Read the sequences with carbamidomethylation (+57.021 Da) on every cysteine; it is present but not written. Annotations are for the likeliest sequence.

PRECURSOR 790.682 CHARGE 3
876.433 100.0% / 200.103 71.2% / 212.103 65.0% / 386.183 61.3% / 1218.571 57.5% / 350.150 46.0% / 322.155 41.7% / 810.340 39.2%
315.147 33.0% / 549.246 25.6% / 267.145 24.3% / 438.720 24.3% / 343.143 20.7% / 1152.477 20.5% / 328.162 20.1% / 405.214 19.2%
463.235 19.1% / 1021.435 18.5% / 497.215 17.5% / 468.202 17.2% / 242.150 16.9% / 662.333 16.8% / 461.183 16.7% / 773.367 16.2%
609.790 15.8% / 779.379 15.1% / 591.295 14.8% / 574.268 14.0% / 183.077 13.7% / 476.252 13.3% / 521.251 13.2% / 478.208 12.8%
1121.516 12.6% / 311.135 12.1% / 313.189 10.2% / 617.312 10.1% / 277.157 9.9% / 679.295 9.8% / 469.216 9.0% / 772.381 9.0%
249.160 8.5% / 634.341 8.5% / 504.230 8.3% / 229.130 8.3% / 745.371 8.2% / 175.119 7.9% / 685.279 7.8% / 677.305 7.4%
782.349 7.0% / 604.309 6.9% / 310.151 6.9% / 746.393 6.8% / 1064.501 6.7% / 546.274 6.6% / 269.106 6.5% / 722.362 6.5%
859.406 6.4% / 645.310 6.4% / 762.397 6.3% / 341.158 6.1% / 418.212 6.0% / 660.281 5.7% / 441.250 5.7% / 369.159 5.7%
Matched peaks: y1+ +R at 175.119, y6+ at 722.362, y7+ +G at 779.379, y8+ +P at 876.433, y8++ at 438.720, y10+ +GM at 1064.501, y11+ +G at 1121.516, y12+ +P at 1218.571, y12++ at 609.790, b2+ +MH at 269.106, b5+ +GAA at 468.202, b8+ +PGG at 679.295, b9+ +M at 810.340, b12+ +PGG at 1021.435, b13+ +M at 1152.477, y2-NH3+ at 229.130, y8-NH3+ at 859.406, a9+ at 782.349, int(GAA) at 200.103, int(PGG) at 212.103, int(QQA) at 328.162, int(PGGM) at 343.143, int(PGGMPG) at 497.215
Leading candidate: MHGAAPGGMPGGMPGGMPGGYQQAR - 99%
PTMs: none
Bond coverage: 12 of 24

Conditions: Source species: Bombyx mori. Recorded for this sample: material: whole animal; time: egg, freshly laid (white); stage: egg. Protein cleavage by trypsin. Tandem mass spectra were obtained on Orbitrap Exploris 480 by means of HCD fragmentation.